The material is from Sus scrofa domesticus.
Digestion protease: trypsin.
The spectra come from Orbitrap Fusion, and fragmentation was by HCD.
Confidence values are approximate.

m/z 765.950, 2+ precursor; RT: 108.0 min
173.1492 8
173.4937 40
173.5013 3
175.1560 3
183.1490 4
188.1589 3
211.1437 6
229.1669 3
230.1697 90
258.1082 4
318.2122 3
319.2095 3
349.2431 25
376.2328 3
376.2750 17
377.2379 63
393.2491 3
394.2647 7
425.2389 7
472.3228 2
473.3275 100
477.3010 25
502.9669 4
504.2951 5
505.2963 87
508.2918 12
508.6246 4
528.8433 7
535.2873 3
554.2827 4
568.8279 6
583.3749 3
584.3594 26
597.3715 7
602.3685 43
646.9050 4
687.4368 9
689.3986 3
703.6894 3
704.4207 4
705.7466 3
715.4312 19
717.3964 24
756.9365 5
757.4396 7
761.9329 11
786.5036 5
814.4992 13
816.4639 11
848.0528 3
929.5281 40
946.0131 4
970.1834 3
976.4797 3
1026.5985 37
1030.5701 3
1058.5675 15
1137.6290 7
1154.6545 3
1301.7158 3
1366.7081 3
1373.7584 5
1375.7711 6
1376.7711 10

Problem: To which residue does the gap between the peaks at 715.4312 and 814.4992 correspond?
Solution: Between the peaks lies a gap of 99.0680, matching valine (V), for which the residue mass is 99.0684.

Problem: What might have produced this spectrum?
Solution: (+229.16)-FQPLVDEPK(+229.16), probability 0.99

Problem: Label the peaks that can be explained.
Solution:
183.15: int(PL-CO)
211.14: int(PL)
230.17: tag ion
349.24: a(1)
376.28: y(1)
377.24: b(1)
425.24: int(PLVD)
473.33: y(2)
477.30: a(2)
505.30: b(2)
554.28: int(PLVDE)
568.83: y(8)-H2O(2+)
584.36: y(3)-H2O
602.37: y(3)
687.44: a(4)
715.43: b(4)
717.40: y(4)
756.94: p-H2O(2+)
757.44: p-NH3(2+)
786.50: a(5)
814.50: b(5)
816.46: y(5)
929.53: b(6)
1026.60: y(7)
1030.57: a(7)
1058.57: b(7)
1154.65: y(8)

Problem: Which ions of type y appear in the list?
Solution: y1, y2, y3, y4, y5, y7 and y8.